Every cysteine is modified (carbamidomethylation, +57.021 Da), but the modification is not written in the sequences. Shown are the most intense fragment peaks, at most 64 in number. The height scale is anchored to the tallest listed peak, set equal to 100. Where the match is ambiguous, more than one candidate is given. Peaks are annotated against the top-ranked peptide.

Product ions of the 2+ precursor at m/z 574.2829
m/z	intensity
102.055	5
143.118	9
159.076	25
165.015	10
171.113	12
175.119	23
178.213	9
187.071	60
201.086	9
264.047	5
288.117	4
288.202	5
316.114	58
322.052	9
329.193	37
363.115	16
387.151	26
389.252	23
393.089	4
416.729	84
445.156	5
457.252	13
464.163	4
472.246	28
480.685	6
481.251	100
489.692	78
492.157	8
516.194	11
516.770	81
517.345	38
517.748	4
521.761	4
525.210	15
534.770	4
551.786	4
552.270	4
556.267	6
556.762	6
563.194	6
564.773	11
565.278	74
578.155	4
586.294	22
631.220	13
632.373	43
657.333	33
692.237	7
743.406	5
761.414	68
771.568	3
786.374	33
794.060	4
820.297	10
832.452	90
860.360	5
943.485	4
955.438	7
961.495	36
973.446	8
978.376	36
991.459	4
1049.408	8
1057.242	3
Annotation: immonium E at 102.055, a2 at 159.076, y1 at 175.119, b2 at 187.071, int AE at 201.086, a3 at 288.117, y2 at 288.202, b3 at 316.114, b4 at 387.151, y3 at 389.252, y7^2 at 416.729, int EAED at 445.156, y8-H2O^2 at 472.246, y8^2 at 481.251, b5 at 516.194, y9^2 at 516.770, y4 at 517.345, p-H2O^2 at 565.278, b6 at 631.220, y5 at 632.373, y6-H2O at 743.406, y6 at 761.414, y7 at 832.452, b8 at 860.360, y8-H2O at 943.485, b9-H2O at 955.438, y8 at 961.495, b9 at 973.446
Top candidate: DAEAEDKTLR (99%)
Modified residues: none; Chemical formula: C46H78N14O20; Monoisotopic mass: 1146.5517 Da; Precursor error: -0.4 ppm; Bond coverage: 9 of 9; Precursor neutral mass: 1146.551 Da

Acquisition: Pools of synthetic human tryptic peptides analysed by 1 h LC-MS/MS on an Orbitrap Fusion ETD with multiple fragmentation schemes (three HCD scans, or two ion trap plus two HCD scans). Recorded for this sample: run type: standard. Acquired with HCD fragmentation. Material: synthetic peptides.